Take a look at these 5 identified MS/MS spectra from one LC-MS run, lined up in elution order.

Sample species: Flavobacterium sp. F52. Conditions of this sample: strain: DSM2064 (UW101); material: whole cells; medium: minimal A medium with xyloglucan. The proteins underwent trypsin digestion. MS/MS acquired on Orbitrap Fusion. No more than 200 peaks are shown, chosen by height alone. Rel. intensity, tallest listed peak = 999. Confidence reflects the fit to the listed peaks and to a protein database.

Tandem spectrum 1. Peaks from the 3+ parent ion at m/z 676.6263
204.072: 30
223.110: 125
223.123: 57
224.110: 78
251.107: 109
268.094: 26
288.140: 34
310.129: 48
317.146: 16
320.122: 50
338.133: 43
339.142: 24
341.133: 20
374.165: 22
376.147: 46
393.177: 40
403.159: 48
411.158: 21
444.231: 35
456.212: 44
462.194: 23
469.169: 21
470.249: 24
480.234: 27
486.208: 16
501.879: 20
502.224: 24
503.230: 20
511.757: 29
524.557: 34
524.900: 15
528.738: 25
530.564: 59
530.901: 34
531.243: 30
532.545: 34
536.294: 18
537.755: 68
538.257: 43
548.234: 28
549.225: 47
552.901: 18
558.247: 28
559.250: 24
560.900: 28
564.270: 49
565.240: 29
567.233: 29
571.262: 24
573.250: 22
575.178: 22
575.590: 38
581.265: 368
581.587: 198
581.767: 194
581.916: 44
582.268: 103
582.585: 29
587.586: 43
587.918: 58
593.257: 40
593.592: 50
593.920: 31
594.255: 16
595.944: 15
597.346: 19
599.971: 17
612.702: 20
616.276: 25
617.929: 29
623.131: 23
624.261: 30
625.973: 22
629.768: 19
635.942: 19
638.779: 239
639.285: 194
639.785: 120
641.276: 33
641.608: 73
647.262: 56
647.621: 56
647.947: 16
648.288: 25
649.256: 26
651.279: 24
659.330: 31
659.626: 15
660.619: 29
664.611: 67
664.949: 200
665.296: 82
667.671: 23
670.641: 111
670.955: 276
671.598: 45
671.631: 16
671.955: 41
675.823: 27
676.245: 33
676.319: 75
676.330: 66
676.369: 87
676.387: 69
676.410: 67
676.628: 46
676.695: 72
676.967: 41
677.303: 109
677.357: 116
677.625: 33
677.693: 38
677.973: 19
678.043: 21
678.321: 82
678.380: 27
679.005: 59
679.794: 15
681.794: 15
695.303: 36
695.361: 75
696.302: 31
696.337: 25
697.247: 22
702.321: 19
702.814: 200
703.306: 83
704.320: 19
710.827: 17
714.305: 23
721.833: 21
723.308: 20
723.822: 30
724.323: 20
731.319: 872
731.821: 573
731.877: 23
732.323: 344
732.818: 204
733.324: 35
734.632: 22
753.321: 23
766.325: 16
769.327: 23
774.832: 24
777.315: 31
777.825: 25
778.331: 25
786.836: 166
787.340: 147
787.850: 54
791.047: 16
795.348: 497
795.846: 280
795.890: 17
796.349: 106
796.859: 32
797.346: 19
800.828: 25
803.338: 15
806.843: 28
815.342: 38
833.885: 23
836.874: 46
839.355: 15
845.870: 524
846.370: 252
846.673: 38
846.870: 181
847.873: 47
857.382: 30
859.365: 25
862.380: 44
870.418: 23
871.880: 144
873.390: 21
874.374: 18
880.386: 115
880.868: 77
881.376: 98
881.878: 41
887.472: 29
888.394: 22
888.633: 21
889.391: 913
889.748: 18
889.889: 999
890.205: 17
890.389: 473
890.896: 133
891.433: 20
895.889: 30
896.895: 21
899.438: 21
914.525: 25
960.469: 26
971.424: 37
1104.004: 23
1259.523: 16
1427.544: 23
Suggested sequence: SYSTQGQN(+0.98)STYDYSNRR
Conf.: 0.98
Other candidates: none in contention
Marked peaks:
  695.361 y5
  537.755 y8(2+)
  581.265 y9(2+)
  638.779 y10(2+)
  702.814 y11(2+)
  731.319 y12(2+)
  795.348 y13(2+)
  845.870 y14(2+)
  889.391 y15(2+)
  593.257 y15(3+)
  251.107 b2
  338.133 b3
  567.233 b5
  624.261 b6
  678.321 y5-NH3
  528.738 y8-H2O(2+)
  1259.523 y10-NH3
  629.768 y10-H2O(2+)
  786.836 y13-NH3(2+)
  836.874 y14-H2O(2+)
  880.386 y15-H2O(2+)
  880.868 y15-NH3(2+)
  320.122 b3-H2O
  549.225 b5-H2O
  223.110 a2
  670.955 precursor-NH3(3+)
  676.628 precursor(3+)
  317.146 int(STQ)
  374.165 int(STQG)
  538.257 y8(2+) isotope
  581.767 y9(2+) isotope
  582.268 y9(2+) 2nd isotope
  593.592 y15(3+) isotope
  593.920 y15(3+) 2nd isotope
  594.255 y15(3+) 3rd isotope
  639.285 y10(2+) isotope
  639.785 y10(2+) 2nd isotope
  676.967 precursor(3+) isotope
  731.821 y12(2+) isotope
  732.323 y12(2+) 2nd isotope
  787.340 y13-NH3(2+) isotope
  795.846 y13(2+) isotope
  796.349 y13(2+) 2nd isotope
  846.370 y14(2+) isotope
  846.870 y14(2+) 2nd isotope
  881.376 y15-NH3(2+) isotope
  881.878 y15-NH3(2+) 2nd isotope
  889.889 y15(2+) isotope
  890.389 y15(2+) 2nd isotope
  890.896 y15(2+) 3rd isotope

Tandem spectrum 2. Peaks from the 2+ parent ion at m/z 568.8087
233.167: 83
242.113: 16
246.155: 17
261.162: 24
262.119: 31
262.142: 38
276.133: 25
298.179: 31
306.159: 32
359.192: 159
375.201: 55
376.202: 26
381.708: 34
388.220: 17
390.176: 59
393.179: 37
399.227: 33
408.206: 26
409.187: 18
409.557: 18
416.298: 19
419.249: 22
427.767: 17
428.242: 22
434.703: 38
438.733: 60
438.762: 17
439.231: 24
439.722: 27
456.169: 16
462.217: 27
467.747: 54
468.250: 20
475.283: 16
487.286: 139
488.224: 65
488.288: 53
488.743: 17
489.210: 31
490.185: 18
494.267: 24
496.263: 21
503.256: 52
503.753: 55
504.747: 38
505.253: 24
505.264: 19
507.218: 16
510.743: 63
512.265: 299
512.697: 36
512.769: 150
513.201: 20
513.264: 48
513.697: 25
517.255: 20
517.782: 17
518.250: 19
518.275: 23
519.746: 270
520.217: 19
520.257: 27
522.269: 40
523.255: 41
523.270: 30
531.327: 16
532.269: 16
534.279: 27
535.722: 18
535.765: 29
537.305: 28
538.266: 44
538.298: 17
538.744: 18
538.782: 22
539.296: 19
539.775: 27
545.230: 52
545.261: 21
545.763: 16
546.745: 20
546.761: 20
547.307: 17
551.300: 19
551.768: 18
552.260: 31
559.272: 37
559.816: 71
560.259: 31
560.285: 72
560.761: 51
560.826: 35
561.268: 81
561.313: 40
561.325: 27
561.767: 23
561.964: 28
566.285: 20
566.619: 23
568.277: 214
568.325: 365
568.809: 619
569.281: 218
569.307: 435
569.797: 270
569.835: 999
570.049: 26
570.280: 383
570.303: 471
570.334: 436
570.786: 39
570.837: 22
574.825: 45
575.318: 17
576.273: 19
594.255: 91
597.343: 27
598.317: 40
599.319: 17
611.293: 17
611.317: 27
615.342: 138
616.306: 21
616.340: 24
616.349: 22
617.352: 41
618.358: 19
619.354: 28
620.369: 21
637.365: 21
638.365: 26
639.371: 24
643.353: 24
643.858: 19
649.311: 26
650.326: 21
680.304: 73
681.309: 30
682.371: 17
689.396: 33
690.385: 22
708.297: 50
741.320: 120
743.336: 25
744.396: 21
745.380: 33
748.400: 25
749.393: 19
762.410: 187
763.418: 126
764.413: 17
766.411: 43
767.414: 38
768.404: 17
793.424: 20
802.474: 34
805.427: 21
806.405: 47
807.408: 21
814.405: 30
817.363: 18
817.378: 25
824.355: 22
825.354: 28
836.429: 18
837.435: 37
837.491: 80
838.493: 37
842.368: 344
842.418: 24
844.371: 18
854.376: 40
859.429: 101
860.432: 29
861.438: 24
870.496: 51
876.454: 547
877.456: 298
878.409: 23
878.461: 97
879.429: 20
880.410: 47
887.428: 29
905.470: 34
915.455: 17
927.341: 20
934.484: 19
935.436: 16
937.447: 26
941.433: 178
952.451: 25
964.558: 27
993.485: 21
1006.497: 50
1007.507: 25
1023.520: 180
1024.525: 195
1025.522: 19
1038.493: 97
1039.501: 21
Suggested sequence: IFNFQKPDK
Conf.: 0.99
Other candidates: none in contention
Marked peaks:
  262.142 y2
  359.192 y3
  487.286 y4
  615.342 y5
  762.410 y6
  381.708 y6(2+)
  876.454 y7
  438.733 y7(2+)
  1023.520 y8
  512.265 y8(2+)
  261.162 b2
  375.201 b3
  522.269 b4
  650.326 b5
  598.317 y5-NH3
  744.396 y6-H2O
  745.380 y6-NH3
  859.429 y7-NH3
  1006.497 y8-NH3
  503.256 y8-H2O(2+)
  503.753 y8-NH3(2+)
  233.167 a2
  568.809 precursor(2+)
  390.176 int(NFQ)
  409.187 int(FNF)
  376.202 b3 isotope
  439.231 y7(2+) isotope
  488.288 y4 isotope
  512.769 y8(2+) isotope
  569.307 precursor(2+) isotope
  599.319 y5-NH3 isotope
  616.340 y5 isotope
  616.349 y5 isotope
  763.418 y6 isotope
  860.432 y7-NH3 isotope
  861.438 y7-NH3 2nd isotope
  877.456 y7 isotope
  878.461 y7 2nd isotope
  1007.507 y8-NH3 isotope
  1024.525 y8 isotope
  1025.522 y8 2nd isotope

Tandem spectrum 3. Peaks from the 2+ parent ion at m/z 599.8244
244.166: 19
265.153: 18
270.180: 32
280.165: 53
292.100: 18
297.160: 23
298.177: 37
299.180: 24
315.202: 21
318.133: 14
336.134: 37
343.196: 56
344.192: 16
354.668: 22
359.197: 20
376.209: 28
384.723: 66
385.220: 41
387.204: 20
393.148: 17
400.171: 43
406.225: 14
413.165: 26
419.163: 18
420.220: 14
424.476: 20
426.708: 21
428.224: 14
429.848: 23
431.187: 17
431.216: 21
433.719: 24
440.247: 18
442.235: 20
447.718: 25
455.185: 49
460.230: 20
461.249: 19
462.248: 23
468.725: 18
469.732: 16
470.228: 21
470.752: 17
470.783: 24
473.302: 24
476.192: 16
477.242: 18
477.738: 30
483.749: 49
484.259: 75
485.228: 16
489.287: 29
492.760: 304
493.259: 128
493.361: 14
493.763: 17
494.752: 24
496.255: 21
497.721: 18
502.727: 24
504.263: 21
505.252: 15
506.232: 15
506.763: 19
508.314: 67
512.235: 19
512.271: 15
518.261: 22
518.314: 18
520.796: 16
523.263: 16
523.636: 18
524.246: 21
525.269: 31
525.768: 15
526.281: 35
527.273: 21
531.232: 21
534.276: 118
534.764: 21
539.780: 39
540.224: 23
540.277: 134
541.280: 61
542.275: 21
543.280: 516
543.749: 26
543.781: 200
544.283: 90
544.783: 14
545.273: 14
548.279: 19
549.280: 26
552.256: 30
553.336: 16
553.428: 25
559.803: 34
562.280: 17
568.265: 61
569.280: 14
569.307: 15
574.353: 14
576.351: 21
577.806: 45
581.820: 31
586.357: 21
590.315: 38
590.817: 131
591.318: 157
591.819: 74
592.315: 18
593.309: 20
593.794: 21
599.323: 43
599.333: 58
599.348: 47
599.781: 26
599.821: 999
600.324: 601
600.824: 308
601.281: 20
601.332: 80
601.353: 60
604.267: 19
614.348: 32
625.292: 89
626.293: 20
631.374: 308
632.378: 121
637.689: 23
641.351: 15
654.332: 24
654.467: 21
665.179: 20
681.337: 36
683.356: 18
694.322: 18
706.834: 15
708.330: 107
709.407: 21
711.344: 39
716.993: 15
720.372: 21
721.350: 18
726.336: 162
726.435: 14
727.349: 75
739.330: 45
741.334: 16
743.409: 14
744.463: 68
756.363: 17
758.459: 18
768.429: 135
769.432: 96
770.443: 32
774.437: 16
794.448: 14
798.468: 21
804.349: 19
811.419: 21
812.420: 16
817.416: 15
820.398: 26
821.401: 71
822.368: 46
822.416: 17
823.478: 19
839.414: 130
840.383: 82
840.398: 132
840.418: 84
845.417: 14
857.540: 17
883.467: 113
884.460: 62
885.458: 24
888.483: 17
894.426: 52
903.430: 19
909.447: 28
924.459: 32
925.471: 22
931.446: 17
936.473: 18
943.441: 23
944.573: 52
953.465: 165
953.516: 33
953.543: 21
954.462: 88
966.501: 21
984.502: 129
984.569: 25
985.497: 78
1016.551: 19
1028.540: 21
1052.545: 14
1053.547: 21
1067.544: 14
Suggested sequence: LTTDHGTINVK
Conf.: 0.99
Other candidates: none in contention
Marked peaks:
  473.302 y4
  574.353 y5
  631.374 y6
  768.429 y7
  384.723 y7(2+)
  883.467 y8
  442.235 y8(2+)
  984.502 y9
  492.760 y9(2+)
  543.280 y10(2+)
  431.216 b4
  568.265 b5
  625.292 b6
  726.336 b7
  839.414 b8
  420.220 b8(2+)
  953.465 b9
  477.242 b9(2+)
  1052.545 b10
  343.196 y3-NH3
  614.348 y6-NH3
  376.209 y7-NH3(2+)
  433.719 y8-NH3(2+)
  966.501 y9-H2O
  483.749 y9-H2O(2+)
  1067.544 y10-H2O
  534.276 y10-H2O(2+)
  534.764 y10-NH3(2+)
  298.177 b3-H2O
  708.330 b7-H2O
  354.668 b7-H2O(2+)
  821.401 b8-H2O
  468.725 b9-NH3(2+)
  518.261 b10-NH3(2+)
  540.277 a5
  925.471 a9
  590.817 precursor-H2O(2+)
  591.318 precursor-NH3(2+)
  599.821 precursor(2+)
  455.185 int(TTDH)
  493.259 y9(2+) isotope
  493.763 y9(2+) 2nd isotope
  541.280 a5 isotope
  543.781 y10(2+) isotope
  544.283 y10(2+) 2nd isotope
  544.783 y10(2+) 3rd isotope
  591.819 precursor-NH3(2+) isotope
  600.324 precursor(2+) isotope
  600.824 precursor(2+) 2nd isotope
  626.293 b6 isotope
  632.378 y6 isotope
  769.432 y7 isotope
  840.418 b8 isotope
  954.462 b9 isotope
  985.497 y9 isotope

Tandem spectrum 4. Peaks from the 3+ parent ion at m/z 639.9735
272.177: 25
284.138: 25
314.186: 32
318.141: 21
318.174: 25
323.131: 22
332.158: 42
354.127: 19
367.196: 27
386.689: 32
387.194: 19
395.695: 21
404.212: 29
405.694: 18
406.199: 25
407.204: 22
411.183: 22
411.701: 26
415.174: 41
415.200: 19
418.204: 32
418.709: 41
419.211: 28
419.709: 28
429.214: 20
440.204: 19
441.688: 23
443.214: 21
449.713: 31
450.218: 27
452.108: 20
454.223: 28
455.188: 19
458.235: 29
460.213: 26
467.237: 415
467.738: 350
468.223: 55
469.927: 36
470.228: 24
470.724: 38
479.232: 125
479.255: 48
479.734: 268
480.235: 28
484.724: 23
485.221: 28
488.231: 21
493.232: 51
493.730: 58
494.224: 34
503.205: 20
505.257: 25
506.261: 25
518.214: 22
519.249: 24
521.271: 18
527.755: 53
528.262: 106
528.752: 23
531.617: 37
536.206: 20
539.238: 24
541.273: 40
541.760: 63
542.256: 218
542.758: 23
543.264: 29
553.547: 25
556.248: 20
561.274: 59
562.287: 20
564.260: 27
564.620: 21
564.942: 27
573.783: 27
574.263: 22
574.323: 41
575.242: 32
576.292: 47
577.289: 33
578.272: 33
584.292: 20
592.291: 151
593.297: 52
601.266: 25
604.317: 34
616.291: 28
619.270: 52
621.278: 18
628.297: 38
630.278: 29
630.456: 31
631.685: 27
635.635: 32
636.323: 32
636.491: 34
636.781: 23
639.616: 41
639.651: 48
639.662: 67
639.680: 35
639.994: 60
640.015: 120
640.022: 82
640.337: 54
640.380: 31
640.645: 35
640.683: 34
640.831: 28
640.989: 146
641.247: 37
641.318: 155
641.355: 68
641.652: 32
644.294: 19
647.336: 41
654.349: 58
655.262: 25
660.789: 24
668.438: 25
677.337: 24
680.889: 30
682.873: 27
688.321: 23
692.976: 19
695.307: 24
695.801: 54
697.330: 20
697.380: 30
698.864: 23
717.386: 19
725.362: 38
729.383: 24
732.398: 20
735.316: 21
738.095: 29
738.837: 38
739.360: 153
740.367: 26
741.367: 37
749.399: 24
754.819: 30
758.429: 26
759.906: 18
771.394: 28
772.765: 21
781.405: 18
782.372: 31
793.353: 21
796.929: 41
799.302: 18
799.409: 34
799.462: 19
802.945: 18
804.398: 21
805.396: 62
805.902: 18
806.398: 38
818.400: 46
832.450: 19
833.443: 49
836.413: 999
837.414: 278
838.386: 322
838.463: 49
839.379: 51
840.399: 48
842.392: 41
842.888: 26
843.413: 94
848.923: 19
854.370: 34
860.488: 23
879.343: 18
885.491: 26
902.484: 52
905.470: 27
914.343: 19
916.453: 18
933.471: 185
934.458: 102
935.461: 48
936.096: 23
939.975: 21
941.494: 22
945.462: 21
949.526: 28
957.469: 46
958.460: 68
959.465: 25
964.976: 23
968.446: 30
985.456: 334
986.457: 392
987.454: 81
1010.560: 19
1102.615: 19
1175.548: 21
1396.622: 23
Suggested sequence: FYLHYNFPPFSTGEAK
Conf.: 0.99
Other candidates: none in contention
Marked peaks:
  404.212 y4
  505.257 y5
  592.291 y6
  739.360 y7
  836.413 y8
  418.709 y8(2+)
  933.471 y9
  467.237 y9(2+)
  804.398 y14(2+)
  561.274 b4
  838.386 b6
  985.456 b7
  493.232 b7(2+)
  541.760 b8(2+)
  488.231 y5-NH3
  818.400 y8-H2O
  916.453 y9-NH3
  458.235 y9-H2O(2+)
  738.837 y13-H2O(2+)
  411.183 b6-NH3(2+)
  484.724 b7-NH3(2+)
  1396.622 b11-NH3
  959.465 precursor(2+)
  332.158 int(PFS)
  415.174 int(HYN)
  429.214 int(PPFS)
  619.270 int(PFSTGE)
  419.211 y8(2+) isotope
  419.709 y8(2+) 2nd isotope
  467.738 y9(2+) isotope
  493.730 b7(2+) isotope
  593.297 y6 isotope
  740.367 y7 isotope
  837.414 y8 isotope
  986.457 b7 isotope
  987.454 b7 2nd isotope

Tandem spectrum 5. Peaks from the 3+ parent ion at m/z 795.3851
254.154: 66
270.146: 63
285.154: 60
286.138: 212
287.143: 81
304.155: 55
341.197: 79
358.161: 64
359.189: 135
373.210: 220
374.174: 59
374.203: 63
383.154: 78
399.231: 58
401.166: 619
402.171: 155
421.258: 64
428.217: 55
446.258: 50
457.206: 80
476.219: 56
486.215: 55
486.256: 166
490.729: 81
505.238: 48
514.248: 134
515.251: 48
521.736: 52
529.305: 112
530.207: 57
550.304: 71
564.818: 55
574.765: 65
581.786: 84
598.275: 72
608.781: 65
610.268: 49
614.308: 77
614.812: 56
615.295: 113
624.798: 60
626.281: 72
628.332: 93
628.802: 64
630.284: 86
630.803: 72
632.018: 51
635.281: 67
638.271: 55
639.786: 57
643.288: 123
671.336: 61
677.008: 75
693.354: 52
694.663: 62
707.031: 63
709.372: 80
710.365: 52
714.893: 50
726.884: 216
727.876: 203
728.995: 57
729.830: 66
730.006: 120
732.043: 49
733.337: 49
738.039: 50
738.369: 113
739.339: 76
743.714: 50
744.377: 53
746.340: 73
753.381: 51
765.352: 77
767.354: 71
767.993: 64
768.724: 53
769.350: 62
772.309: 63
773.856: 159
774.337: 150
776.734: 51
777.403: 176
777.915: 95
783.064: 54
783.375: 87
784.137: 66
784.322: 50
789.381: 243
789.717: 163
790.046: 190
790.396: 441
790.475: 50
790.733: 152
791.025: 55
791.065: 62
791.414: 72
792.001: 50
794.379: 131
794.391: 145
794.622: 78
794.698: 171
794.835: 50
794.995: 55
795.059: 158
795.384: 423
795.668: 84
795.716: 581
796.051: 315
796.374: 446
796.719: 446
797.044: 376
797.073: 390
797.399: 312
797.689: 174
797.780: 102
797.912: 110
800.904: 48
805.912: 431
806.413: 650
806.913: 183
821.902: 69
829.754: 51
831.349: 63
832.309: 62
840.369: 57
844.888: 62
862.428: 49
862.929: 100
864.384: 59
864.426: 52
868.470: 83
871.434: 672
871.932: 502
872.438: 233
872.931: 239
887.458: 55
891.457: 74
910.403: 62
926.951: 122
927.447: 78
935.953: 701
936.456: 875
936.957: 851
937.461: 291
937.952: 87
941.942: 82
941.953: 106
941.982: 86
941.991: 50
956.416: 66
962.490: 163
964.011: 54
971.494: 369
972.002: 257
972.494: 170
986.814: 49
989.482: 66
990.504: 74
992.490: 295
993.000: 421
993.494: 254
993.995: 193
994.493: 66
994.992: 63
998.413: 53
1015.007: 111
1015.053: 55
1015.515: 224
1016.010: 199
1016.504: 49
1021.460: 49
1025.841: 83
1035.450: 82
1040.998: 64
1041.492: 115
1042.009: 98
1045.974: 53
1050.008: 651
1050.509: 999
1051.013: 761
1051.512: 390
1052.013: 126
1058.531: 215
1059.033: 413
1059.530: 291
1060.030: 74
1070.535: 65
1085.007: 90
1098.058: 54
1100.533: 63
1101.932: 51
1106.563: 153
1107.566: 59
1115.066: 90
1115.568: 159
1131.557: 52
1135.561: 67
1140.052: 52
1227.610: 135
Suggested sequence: N(+0.98)GLDIEMGTPKPFNEFFLADK
Conf.: 0.85
Other candidates: none in contention
Marked peaks:
  446.258 y4
  1227.610 y10
  614.308 y10(2+)
  726.884 y12(2+)
  777.403 y13(2+)
  805.912 y14(2+)
  871.434 y15(2+)
  935.953 y16(2+)
  992.490 y17(2+)
  1050.008 y18(2+)
  1106.563 y19(2+)
  738.039 y19(3+)
  286.138 b3
  401.166 b4
  514.248 b5
  643.288 b6
  774.337 b7
  831.349 b8
  862.428 y15-H2O(2+)
  862.929 y15-NH3(2+)
  926.951 y16-H2O(2+)
  1040.998 y18-H2O(2+)
  1041.492 y18-NH3(2+)
  1098.058 y19-NH3(2+)
  383.154 b4-H2O
  486.256 a5
  615.295 a6
  746.340 a7
  789.381 precursor-H2O(3+)
  795.384 precursor(3+)
  358.161 int(DIE)
  374.174 int(IEM)
  635.281 int(PFNEF)
  287.143 b3 isotope
  402.171 b4 isotope
  515.251 b5 isotope
  614.812 y10(2+) isotope
  738.369 y19(3+) isotope
  789.717 precursor-H2O(3+) isotope
  790.046 precursor-H2O(3+) 2nd isotope
  795.716 precursor(3+) isotope
  796.051 precursor(3+) 2nd isotope
  806.413 y14(2+) isotope
  806.913 y14(2+) 2nd isotope
  871.932 y15(2+) isotope
  872.438 y15(2+) 2nd isotope
  927.447 y16-H2O(2+) isotope
  936.456 y16(2+) isotope
  936.957 y16(2+) 2nd isotope
  937.461 y16(2+) 3rd isotope
  993.000 y17(2+) isotope
  993.494 y17(2+) 2nd isotope
  993.995 y17(2+) 3rd isotope
  1050.509 y18(2+) isotope
  1051.013 y18(2+) 2nd isotope
  1051.512 y18(2+) 3rd isotope